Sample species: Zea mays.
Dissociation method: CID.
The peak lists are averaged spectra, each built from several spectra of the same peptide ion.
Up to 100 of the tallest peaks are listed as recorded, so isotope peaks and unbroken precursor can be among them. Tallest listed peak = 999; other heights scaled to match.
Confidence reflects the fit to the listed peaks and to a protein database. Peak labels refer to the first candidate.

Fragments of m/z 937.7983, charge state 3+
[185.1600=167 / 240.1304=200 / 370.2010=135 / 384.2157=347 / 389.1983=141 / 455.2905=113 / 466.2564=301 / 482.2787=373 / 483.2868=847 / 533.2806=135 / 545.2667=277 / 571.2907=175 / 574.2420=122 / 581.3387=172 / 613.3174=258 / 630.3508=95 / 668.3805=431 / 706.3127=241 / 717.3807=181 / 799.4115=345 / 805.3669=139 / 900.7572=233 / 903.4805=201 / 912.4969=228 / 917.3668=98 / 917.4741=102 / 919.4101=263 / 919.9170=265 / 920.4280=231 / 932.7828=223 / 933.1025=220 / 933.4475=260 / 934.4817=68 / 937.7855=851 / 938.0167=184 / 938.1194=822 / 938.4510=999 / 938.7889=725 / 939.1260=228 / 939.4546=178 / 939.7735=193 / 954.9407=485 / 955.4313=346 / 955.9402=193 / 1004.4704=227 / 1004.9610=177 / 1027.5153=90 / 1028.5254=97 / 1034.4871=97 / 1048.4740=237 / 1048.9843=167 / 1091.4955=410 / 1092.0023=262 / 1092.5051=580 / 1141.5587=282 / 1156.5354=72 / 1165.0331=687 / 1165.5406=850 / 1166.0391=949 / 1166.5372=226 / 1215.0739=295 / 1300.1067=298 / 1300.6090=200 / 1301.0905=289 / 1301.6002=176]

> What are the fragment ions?
482.2787 [y4]; 581.3387 [y5]; 668.3805 [y6]; 799.4115 [y7]; 912.4969 [y8]; 1027.5153 [y9]; 1141.5587 [y10]; 571.2907 [y10++]; 919.4101 [y16++]; 954.9407 [y17++]; 1004.4704 [y18++]; 1091.4955 [y20++]; 1165.0331 [y21++]; 1300.1067 [y24++]; 384.2157 [b4]; 483.2868 [b5]; 630.3508 [b6]; 717.3807 [b7]; 903.4805 [b9]; 1156.5354 [y21-NH3++]; 466.2564 [b5-NH3]; 613.3174 [b6-NH3]; 185.1600 [a2]; 455.2905 [a5]; 937.7855 [precursor+++]; 370.2010 [int VGNV]; 919.9170 [y16++ isotope]; 920.4280 [y16++ 2nd isotope]; 938.1194 [precursor+++ isotope]; 938.4510 [precursor+++ 2nd isotope]; 938.7889 [precursor+++ 3rd isotope]; 955.4313 [y17++ isotope]; 955.9402 [y17++ 2nd isotope]; 1004.9610 [y18++ isotope]; 1028.5254 [y9 isotope]; 1092.0023 [y20++ isotope]; 1092.5051 [y20++ 2nd isotope]; 1165.5406 [y21++ isotope]; 1166.0391 [y21++ 2nd isotope]; 1166.5372 [y21++ 3rd isotope]; 1300.6090 [y24++ isotope]; 1301.0905 [y24++ 2nd isotope]; 1301.6002 [y24++ 3rd isotope]

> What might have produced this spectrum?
{"LVGNVFSSVASSYDLMNDLMSVGLHR": 0.99}